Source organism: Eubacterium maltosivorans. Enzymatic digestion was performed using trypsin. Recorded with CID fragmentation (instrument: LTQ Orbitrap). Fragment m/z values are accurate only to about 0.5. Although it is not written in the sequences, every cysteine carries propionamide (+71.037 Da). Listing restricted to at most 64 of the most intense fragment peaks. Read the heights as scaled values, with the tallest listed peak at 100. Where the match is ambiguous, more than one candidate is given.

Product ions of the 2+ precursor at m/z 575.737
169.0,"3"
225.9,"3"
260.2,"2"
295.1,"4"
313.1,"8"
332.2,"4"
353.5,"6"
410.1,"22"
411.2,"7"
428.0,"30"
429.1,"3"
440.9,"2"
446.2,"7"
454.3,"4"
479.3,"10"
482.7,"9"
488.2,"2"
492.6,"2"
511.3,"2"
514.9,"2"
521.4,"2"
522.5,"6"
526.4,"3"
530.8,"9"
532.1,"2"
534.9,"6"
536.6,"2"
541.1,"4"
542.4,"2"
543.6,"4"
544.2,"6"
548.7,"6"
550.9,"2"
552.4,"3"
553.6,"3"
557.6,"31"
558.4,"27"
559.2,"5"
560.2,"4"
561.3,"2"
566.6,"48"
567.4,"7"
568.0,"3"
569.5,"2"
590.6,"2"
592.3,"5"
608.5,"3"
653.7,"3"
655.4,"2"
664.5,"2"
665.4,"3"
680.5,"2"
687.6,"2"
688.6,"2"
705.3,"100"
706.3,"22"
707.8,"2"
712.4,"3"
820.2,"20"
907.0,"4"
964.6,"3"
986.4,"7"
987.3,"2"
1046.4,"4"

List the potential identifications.
EGGSDPEM[+15.9949]NAK 0.99

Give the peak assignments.
169.0 -> b2-H2O, 313.1 -> b4-H2O, 332.2 -> y3, 428.0 -> b5-H2O, 429.1 -> b5-H2O 13C, 446.2 -> b5, 479.3 -> y4, 482.7 -> y9++, 566.6 -> precursor-H2O++, 705.3 -> y6, 706.3 -> y6 13C, 820.2 -> y7, 986.4 -> b10-H2O

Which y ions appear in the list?
y3, y4, y6, y7 and y9.

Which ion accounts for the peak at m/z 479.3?
The peak at m/z 479.3 is assigned to y4, which represents the last 4 residues (MNAK), charge 1+.